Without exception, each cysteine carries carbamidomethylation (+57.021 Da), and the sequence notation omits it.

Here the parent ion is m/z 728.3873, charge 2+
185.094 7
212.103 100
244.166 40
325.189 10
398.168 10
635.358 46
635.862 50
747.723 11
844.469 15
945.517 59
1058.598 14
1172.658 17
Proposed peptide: DAPNLTELETKPK
Assignment confidence: toss-up, 50%
Runners-up: DAPNITELETKPK - toss-up, 50%
Fragment annotation (best match): 212.10 internal PN, 244.17 y2, 325.19 internal PNL, 398.17 b4, 635.36 y11^2, 635.86 y11^2 isotope, 844.47 y7, 945.52 y8, 1058.60 y9, 1172.66 y10

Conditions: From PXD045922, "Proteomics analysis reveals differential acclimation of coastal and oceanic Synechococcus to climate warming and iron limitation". Experimental condition: organism: Synechococcus sp; material: cells; medium: Aquil synthetic seawater. Proteolysis was carried out with trypsin. Spectra were acquired on Q Exactive.